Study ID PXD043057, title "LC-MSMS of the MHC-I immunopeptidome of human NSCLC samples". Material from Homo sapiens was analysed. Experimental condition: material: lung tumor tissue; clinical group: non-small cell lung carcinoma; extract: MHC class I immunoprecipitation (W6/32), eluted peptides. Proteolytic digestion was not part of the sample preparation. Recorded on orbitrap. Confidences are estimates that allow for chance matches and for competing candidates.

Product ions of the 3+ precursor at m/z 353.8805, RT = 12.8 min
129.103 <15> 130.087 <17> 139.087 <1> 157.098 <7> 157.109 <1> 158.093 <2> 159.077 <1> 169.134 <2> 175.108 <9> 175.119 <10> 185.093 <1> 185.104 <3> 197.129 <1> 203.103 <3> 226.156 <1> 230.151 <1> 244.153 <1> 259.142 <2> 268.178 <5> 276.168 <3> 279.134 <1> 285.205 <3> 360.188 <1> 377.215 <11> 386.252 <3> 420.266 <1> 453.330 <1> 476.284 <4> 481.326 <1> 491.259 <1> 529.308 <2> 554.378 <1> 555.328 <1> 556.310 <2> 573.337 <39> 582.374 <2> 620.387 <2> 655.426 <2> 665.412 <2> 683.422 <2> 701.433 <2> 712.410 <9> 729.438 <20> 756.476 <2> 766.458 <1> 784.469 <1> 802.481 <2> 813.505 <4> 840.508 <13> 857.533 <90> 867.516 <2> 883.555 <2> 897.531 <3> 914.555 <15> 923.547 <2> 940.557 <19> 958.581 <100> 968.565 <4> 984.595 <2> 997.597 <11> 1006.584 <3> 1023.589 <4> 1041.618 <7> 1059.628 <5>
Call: TTKRPVTTR
Assignment confidence: 99%
PTMs: none | Formula: C44H82N16O14 | Share of listed intensity explained: 73% | Cleavages seen: 8 of 8 | Measured neutral mass: 1058.620 Da | Order taken from the database: none
What each peak is: [(958.581, "y8"), (857.533, "y7"), (573.337, "y5"), (729.438, "y6"), (840.508, "y7-NH3"), (377.215, "y3"), (175.119, "y1"), (175.108, "a2"), (712.410, "y6-NH3"), (157.098, "b3-H2O++"), (1059.628, "p"), (476.284, "y4"), (276.168, "y2"), (203.103, "b2"), (386.252, "TKR internal"), (285.205, "KR internal"), (683.422, "b6"), (169.134, "PV-CO internal"), (655.426, "a6"), (158.093, "y1-NH3"), (556.310, "y5-NH3"), (756.476, "a7"), (665.412, "b6-H2O"), (259.142, "y2-NH3"), (157.109, "y1-H2O"), (555.328, "y5-H2O"), (420.266, "y7-H2O++"), (360.188, "y3-NH3"), (784.469, "b7"), (230.151, "TK internal"), (481.326, "KRPV internal"), (197.129, "PV internal"), (766.458, "b7-H2O"), (185.093, "b2-H2O"), (244.153, "b4++")]